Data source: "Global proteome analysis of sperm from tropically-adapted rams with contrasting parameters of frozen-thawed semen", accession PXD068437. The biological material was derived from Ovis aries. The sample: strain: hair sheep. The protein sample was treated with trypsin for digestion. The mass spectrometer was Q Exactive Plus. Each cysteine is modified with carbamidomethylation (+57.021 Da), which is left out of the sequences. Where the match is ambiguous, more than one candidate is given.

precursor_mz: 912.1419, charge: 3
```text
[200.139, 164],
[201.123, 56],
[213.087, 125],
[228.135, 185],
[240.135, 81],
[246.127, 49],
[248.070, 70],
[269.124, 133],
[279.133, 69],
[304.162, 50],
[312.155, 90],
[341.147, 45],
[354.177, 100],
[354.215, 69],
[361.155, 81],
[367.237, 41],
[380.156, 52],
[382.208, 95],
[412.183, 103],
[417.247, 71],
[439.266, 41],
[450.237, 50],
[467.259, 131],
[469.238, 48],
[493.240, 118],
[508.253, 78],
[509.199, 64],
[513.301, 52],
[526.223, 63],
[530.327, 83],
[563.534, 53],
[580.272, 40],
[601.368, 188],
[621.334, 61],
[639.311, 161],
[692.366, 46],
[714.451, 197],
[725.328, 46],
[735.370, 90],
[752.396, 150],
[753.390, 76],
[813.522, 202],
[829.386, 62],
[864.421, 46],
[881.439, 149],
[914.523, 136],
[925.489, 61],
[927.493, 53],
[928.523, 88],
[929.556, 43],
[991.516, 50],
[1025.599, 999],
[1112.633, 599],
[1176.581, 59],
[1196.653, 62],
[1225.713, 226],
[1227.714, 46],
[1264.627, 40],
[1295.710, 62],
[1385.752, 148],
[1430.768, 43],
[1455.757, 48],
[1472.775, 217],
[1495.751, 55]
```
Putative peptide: GDPAANLIEPGNLSCLSPDVLALLER [0.99]
Mods: only the fixed ones | Molecular formula: C118H196N32O40S | Explained intensity: 76% | Bond coverage: 17 of 25 | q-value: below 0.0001 | Stretches of unproven order: G1-A4, P10-L13, P18-D19, E25-R26
Fragment ions:
```text
[200.139, 164] "int. NL-CO",
[201.123, 56] "int. LS",
[213.087, 125] "int. DP",
[228.135, 185] "int. NL",
[240.135, 81] "int. PAA",
[246.127, 49] "?",
[248.070, 70] "int. SC",
[269.124, 133] "int. PGN",
[279.133, 69] "?",
[304.162, 50] "y2",
[312.155, 90] "int. PDV",
[341.147, 45] "b4",
[354.177, 100] "int. PAAN",
[354.215, 69] "?",
[361.155, 81] "int. LSC",
[367.237, 41] "?",
[380.156, 52] "?",
[382.208, 95] "int. PGNL",
[412.183, 103] "b5",
[417.247, 71] "y3",
[439.266, 41] "?",
[450.237, 50] "?",
[467.259, 131] "int. PAANL",
[469.238, 48] "int. PGNLS",
[493.240, 118] "?",
[508.253, 78] "?",
[509.199, 64] "b6-NH3",
[513.301, 52] "y9++",
[526.223, 63] "b6",
[530.327, 83] "y4",
[563.534, 53] "?",
[580.272, 40] "?",
[601.368, 188] "y5",
[621.334, 61] "?",
[639.311, 161] "b7",
[692.366, 46] "?",
[714.451, 197] "y6",
[725.328, 46] "?",
[735.370, 90] "b8-NH3",
[752.396, 150] "b8",
[753.390, 76] "?",
[813.522, 202] "y7",
[829.386, 62] "?",
[864.421, 46] "b9-NH3",
[881.439, 149] "b9",
[914.523, 136] "?",
[925.489, 61] "?",
[927.493, 53] "y17++",
[928.523, 88] "?",
[929.556, 43] "?",
[991.516, 50] "?",
[1025.599, 999] "y9",
[1112.633, 599] "y10",
[1176.581, 59] "?",
[1196.653, 62] "?",
[1225.713, 226] "y11",
[1227.714, 46] "?",
[1264.627, 40] "?",
[1295.710, 62] "?",
[1385.752, 148] "y12",
[1430.768, 43] "?",
[1455.757, 48] "y13-NH3",
[1472.775, 217] "y13",
[1495.751, 55] "?"
```